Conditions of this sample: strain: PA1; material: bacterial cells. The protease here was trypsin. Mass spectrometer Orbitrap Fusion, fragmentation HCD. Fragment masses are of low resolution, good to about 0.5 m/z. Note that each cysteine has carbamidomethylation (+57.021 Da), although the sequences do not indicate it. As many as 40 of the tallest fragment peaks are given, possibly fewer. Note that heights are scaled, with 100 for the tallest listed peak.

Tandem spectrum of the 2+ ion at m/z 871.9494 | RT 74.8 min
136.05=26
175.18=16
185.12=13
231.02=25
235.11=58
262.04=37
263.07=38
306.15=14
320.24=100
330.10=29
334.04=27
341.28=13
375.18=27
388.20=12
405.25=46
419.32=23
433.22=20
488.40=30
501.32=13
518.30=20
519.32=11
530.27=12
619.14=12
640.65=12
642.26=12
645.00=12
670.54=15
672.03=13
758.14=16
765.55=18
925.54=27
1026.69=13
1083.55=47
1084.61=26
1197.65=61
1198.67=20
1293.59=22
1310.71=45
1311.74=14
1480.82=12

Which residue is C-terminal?
R (arginine).

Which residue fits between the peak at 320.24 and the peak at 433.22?
Observed difference: 112.98. Matching residue: leucine or isoleucine (L/I). Residue mass: 113.08.

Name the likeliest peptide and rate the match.
VYGILNGTCNYILSR
Probability correct: 99%

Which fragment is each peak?
* 175.18 = y(1)
* 262.04 = y(2)
* 375.18 = y(3)
* 488.40 = y(4)
* 765.55 = y(6)
* 925.54 = y(7)
* 1026.69 = y(8)
* 1083.55 = y(9)
* 1197.65 = y(10)
* 1310.71 = y(11)
* 1480.82 = y(13)
* 263.07 = b(2)
* 320.24 = b(3)
* 433.22 = b(4)
* 1293.59 = y(11)-NH3
* 235.11 = a(2)
* 405.25 = a(4)
* 518.30 = a(5)
* 136.05 = immonium Y
* 1084.61 = y(9) isotope
* 1198.67 = y(10) isotope
* 1311.74 = y(11) isotope

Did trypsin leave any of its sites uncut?
None were missed.

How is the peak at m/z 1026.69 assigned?
m/z 1026.69 represents y(8), namely the last 8 residues (TCNYILSR), charge 1+.

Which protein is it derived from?
Homoserine dehydrogenase (KEC54_11305, A0AAX3WKY6), residues 156 to 170 (shared; other genes: 1).

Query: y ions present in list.
y1, y2, y3, y4, y6, y7, y8, y9, y10, y11 and y13.